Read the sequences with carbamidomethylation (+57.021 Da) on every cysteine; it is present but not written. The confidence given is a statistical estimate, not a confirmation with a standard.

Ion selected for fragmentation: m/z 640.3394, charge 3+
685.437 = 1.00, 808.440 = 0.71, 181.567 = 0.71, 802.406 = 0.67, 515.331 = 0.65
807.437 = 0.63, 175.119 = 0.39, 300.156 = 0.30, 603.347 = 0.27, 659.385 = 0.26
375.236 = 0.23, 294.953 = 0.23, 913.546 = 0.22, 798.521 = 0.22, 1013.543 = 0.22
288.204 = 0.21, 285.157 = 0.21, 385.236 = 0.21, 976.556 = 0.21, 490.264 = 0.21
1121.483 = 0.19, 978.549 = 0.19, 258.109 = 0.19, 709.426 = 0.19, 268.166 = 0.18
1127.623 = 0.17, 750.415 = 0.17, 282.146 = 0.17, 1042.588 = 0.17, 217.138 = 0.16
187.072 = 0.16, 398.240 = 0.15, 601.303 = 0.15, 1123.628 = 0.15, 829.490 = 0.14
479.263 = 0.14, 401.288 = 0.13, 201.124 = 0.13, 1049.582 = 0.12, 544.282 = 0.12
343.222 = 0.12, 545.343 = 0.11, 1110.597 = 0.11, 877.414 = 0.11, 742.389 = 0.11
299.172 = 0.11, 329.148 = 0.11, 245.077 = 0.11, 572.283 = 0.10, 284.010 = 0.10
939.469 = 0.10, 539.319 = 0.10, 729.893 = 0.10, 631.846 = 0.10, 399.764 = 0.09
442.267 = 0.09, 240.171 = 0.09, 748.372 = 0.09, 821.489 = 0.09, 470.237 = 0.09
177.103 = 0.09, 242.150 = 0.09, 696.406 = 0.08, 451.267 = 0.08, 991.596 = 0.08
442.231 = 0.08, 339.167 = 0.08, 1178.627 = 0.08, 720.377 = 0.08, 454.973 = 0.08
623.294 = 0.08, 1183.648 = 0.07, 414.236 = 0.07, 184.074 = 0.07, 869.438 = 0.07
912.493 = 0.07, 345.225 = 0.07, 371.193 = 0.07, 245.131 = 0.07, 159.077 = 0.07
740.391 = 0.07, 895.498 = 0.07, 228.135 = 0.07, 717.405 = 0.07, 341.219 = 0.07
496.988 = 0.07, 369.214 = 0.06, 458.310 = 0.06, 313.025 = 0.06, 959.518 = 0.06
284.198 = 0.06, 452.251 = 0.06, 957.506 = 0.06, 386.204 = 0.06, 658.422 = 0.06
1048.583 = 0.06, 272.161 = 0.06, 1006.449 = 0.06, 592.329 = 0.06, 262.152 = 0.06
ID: MLEK[Acetyl]GFEEDIK[Acetyl]NIIR 80% or other 20%
Precursor neutral mass: 1917.996 Da
Annotation:
y1 175.119
y2 288.204
y3 401.288
y4 515.331
y5 685.437
y5²⁺ 343.222
y6 798.521
y6²⁺ 399.764
y7 913.546
y8 1042.588
b2 245.131
b4 544.282
b5 601.303
b6 748.372
b7 877.414
b8 1006.449
b9 1121.483
a2 217.138
a6 720.377
internal NII 341.219
internal IK[Acetyl]N 398.240

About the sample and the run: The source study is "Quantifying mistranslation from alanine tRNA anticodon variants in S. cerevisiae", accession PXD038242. The sample was obtained from Saccharomyces cerevisiae. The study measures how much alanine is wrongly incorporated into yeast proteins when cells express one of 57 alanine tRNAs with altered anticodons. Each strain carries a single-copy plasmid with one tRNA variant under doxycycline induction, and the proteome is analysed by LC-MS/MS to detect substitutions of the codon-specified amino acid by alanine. Conditions of this sample: material: cells; medium: medium lacking leucine and uracil. enzyme=trypsin. The measurements used Orbitrap Eclipse as the mass spectrometer and HCD for fragmentation.